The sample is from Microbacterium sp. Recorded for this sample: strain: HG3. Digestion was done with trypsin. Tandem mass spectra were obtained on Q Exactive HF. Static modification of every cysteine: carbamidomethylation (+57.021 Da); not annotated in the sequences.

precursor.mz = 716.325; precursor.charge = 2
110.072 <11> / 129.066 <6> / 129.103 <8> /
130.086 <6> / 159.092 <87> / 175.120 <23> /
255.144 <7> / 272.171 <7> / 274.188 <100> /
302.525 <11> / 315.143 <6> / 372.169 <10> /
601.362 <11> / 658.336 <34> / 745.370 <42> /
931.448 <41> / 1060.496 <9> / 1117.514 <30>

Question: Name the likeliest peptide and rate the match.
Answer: AGWGEWSPMSAPR
Estimated confidence: 0.99
Not ruled out: n/a

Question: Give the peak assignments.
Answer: b2 (129.066), imm. W (159.092), y1 (175.120), y2-17 (255.144), y2 (272.171), b3 (315.143), b4 (372.169), y6 (658.336), y7 (745.370), y8 (931.448), y9 (1060.496), y10 (1117.514)

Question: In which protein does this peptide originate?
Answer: Tandem-95 repeat protein (F6W70_12105, A0AAD3ZXL3, Microbacterium maritypicum), residues 1732 to 1744.

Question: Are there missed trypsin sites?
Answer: No site was missed.

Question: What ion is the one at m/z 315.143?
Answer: The peak at m/z 315.143 comes from b3, that is, the first 3 residues (AGW), charge 1+.